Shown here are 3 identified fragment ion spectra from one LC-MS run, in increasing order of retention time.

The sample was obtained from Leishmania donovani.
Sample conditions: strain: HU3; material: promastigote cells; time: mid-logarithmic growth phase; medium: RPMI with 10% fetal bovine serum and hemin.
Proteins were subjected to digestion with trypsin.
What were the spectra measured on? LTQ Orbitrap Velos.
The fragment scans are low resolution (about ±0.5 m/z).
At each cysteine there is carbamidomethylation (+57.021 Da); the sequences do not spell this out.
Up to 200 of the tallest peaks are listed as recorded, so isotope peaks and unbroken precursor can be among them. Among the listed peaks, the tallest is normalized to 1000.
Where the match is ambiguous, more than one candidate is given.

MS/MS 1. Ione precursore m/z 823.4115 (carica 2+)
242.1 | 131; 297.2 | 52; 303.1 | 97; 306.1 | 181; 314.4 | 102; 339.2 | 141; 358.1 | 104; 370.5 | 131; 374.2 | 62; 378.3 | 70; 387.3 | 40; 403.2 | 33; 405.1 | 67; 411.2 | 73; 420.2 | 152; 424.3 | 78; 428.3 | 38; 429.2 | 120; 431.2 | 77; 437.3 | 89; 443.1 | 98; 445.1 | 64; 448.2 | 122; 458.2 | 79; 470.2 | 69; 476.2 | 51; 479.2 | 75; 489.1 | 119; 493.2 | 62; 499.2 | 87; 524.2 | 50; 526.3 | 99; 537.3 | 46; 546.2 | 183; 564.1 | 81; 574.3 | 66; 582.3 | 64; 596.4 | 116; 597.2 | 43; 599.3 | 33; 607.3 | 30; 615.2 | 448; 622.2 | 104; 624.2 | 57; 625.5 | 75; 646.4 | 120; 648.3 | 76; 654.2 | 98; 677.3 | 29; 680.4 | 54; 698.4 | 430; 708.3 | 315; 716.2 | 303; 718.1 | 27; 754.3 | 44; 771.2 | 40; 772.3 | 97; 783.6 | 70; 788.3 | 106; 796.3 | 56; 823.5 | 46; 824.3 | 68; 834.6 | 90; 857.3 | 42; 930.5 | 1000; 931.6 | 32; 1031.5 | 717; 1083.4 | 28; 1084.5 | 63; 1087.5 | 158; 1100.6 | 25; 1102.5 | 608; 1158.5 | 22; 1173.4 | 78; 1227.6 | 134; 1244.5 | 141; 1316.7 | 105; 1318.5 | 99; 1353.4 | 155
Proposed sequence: ADSGAAAATPSTVNEVGK
Posterior probability: 90%
Chemical formula: C67H112N20O28
Calculated monoisotopic mass: 1644.7955 Da
Bond coverage: 7 of 17
Organism: Leishmania donovani
Residues the ladder does not order: D2-A5, P10-V13, N14-E15, V16-K18
Annotated peaks: 930.5 y9, 1031.5 y10, 1102.5 y11, 615.2 b8, 716.2 b9, 546.2 y5, 1244.5 y13, 1227.6 y13-NH3, 788.3 y17(2+), 526.3 b7-H2O, 303.1 y3, 445.1 a6, 1084.5 y11-H2O, 374.2 a5, 931.6 y9 M+1, 1100.6 b13

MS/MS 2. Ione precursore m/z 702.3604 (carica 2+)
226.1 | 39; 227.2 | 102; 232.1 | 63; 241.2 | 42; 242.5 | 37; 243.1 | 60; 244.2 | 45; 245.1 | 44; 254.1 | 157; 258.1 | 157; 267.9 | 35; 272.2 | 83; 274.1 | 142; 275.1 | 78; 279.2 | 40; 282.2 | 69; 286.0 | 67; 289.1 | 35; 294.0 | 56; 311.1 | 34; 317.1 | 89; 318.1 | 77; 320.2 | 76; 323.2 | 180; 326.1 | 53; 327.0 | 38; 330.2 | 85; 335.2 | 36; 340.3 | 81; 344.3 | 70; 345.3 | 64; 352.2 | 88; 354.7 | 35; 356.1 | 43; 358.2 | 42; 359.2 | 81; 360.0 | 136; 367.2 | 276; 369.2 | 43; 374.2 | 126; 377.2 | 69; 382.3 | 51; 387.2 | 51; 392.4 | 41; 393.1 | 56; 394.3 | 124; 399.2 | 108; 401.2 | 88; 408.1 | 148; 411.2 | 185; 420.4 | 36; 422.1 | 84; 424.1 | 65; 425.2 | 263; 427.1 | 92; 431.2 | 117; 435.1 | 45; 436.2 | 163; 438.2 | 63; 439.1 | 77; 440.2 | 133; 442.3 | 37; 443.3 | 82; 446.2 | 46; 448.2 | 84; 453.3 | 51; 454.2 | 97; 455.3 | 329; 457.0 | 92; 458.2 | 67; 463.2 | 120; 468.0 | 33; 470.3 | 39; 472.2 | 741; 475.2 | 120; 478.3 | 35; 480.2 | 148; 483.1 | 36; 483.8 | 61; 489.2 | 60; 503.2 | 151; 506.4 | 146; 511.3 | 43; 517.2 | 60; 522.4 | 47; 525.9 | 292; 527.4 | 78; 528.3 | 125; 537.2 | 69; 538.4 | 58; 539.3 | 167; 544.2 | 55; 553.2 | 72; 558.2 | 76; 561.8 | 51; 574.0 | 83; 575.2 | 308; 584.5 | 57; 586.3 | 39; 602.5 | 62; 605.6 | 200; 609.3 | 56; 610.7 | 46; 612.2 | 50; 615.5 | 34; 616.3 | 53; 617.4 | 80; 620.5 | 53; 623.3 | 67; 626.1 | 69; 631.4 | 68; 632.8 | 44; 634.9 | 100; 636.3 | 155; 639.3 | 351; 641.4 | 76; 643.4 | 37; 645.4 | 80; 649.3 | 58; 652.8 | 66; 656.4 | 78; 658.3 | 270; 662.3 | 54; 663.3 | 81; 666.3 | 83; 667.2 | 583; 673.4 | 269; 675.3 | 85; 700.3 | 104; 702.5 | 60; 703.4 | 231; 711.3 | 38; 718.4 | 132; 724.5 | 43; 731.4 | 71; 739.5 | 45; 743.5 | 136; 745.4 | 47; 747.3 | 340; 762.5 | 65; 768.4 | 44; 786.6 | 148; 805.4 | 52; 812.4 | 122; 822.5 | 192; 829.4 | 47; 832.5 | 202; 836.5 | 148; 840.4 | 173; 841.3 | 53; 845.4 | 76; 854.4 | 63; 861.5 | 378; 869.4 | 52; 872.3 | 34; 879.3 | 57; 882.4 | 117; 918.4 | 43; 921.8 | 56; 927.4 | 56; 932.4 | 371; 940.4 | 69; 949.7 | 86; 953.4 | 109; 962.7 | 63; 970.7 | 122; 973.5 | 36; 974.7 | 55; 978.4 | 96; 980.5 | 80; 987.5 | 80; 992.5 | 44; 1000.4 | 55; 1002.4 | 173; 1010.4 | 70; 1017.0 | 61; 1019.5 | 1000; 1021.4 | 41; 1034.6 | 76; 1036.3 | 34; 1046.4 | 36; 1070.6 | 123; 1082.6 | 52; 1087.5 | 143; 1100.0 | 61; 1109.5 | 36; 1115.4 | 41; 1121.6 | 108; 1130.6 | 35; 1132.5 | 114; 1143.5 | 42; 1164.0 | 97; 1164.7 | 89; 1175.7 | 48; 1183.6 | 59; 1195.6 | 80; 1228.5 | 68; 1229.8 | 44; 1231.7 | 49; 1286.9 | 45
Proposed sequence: VATISANGDEEIGK
Posterior probability: 99%
Chemical formula: C58H98N16O24
Calculated monoisotopic mass: 1402.6940 Da
Bond coverage: 9 of 13
Residues the ladder does not order: V1-A2, G8-D9, I12-K14
Annotated peaks: 1019.5 y10, 472.2 b5, 861.5 y8, 932.4 y9, 639.3 b7-H2O, 747.3 y7, 575.2 y5, 367.2 b4-H2O, 1002.4 y10-NH3, 254.1 b3-H2O, 1087.5 b11, 374.2 y7(2+), 812.4 b9-NH3, 431.2 y8(2+), 1132.5 y11, 454.2 b5-H2O, 317.1 y3, 272.2 b3, 617.4 y12(2+), 940.4 b10-H2O, 829.4 b9, 446.2 y4, 1115.4 y11-NH3

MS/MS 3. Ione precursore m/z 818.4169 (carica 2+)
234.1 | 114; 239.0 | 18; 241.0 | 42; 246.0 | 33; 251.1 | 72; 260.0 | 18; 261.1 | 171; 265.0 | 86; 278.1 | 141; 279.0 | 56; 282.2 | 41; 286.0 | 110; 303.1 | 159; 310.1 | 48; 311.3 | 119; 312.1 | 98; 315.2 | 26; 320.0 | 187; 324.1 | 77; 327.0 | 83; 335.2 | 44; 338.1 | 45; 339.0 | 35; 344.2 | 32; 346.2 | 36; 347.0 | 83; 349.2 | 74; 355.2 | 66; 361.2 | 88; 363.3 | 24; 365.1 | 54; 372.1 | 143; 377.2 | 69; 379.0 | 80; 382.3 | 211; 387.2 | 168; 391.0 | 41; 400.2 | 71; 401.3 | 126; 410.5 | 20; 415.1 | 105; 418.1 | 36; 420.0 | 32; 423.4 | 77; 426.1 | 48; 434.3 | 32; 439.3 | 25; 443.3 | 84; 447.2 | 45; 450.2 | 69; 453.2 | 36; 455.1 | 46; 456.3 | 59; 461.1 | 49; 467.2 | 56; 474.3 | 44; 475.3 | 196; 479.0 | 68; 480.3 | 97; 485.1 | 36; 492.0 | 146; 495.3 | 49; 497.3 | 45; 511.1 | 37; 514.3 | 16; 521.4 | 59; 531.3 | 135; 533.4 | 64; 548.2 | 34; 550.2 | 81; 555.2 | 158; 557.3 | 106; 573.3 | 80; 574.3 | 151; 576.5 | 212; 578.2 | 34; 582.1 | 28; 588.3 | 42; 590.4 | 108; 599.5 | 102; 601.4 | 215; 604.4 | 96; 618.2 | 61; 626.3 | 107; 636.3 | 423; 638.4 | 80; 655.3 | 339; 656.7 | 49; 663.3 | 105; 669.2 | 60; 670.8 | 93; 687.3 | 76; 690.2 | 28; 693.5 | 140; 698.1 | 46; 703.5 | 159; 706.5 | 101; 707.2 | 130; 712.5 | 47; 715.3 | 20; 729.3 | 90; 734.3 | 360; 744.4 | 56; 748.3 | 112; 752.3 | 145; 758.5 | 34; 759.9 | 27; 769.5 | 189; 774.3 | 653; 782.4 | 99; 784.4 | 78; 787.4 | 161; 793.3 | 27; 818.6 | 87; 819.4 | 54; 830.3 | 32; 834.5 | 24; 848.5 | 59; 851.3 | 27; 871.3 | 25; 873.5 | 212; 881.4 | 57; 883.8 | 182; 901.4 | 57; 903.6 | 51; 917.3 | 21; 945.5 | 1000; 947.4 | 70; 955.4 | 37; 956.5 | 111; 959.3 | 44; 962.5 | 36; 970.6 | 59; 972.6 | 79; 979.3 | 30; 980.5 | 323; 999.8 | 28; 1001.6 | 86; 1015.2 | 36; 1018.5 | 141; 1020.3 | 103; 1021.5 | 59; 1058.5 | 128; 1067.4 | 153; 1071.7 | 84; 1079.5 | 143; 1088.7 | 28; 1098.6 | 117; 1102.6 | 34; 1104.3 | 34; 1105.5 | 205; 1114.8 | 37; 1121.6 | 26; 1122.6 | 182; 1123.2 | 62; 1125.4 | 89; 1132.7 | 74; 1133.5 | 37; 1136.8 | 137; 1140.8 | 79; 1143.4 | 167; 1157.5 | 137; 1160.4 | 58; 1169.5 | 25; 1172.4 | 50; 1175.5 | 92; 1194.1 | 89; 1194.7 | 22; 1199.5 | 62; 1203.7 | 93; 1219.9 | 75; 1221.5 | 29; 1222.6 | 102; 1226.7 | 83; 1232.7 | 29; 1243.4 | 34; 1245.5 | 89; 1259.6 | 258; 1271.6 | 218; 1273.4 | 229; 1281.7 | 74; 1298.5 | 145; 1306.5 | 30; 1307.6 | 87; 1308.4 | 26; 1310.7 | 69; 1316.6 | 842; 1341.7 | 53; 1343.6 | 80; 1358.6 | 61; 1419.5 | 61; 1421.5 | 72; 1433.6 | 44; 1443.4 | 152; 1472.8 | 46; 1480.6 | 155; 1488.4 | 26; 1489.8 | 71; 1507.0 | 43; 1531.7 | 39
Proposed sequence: YRPNCPIVCVTTR
Posterior probability: 98%
Chemical formula: C69H114N22O20S2
Calculated monoisotopic mass: 1634.8021 Da
Bond coverage: 8 of 12
Residues the ladder does not order: P3-N4, C9-V10, T11-R13
Annotated peaks: 945.5 y8, 1316.6 y11, 636.3 y5, 1259.6 b10, 1105.5 y9, 320.0 b2, 303.1 b2-NH3, 531.3 b4, 663.3 a5, 400.2 b3-NH3, 377.2 y3, 848.5 y7, 901.4 b7, 1472.8 y12, 514.3 b4-NH3